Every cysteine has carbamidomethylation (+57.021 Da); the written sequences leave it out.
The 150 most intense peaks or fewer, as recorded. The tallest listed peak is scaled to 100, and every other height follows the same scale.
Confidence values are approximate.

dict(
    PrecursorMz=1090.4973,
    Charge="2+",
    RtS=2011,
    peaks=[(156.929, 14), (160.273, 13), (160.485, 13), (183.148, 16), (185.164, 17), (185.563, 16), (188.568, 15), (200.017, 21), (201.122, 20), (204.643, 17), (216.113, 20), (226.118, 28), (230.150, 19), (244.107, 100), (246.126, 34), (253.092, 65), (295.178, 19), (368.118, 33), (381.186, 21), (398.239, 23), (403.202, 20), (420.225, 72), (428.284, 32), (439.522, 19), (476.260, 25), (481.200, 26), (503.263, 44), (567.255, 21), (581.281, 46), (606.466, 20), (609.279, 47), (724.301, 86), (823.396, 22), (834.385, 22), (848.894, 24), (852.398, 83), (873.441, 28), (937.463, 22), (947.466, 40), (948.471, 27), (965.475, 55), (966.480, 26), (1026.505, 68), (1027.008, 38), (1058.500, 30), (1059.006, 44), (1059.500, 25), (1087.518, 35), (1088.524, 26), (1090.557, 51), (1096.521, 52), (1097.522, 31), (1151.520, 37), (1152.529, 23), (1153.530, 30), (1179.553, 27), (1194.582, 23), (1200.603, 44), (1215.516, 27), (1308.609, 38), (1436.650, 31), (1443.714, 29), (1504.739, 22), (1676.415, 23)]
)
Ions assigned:
| m/z | ion |
|---|---|
| 244.107 | b_2 |
| 724.301 | b_6 |
| 852.398 | b_7 |
| 420.225 | y_3 |
| 965.475 | b_8 |
| 1096.521 | b_9 |
| 609.279 | b_5 |
| 581.281 | a_5 |
| 503.263 | y_4-CH4SO |
| 1059.006 | precursor-CH4SO++ isotope |
| 947.466 | b_8-H2O |
| 1151.520 | y_9-CH4SO |
| 368.118 | int DHD |
| 1097.522 | b_9 isotope |
| 1436.650 | b_12-CH4SO |
| 1153.530 | y_9-CH4SO 2nd isotope |
| 1058.500 | precursor-CH4SO++ |
| 873.441 | y_7-CH4SO |
| 1179.553 | b_10-CH4SO |
| 948.471 | b_8-H2O isotope |
| 1215.516 | y_9 |
| 966.480 | b_8 isotope |
| 481.200 | int LDHD |
| 1059.500 | precursor-CH4SO++ 2nd isotope |
| 1152.529 | y_9-CH4SO isotope |
| 834.385 | b_7-H2O |
| 567.255 | y_4 |
| 381.186 | int HDK |
| 403.202 | y_3-NH3 |
| 216.113 | a_2 |
Rank 1: GWLDHDKIMM[Oxidation]EQLM[Oxidation]CIK
Chance of being right: 0.95
Other possibilities: none in contention
Chemical formula: C93H150N24O28S4
Explained intensity: 56%
Cleavages seen: 8 of 16
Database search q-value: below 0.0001
Protein: Delta-aminolevulinic acid dehydratase (Fjoh_0957, A5FLC6)
Taxon: Flavobacterium johnsoniae
Residues the ladder does not order: G1-W2, L3-H5, M10-L13, C15-K17

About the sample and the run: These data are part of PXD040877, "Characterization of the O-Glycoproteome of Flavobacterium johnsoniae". The sample under study is from Flavobacterium johnsoniae UW101. Sample details: strain: UW101; material: soluble fraction; extract: SDS-PAGE gel bands, trypsin digest. Proteolytic enzyme: trypsin. Measured on Orbitrap Fusion Lumos.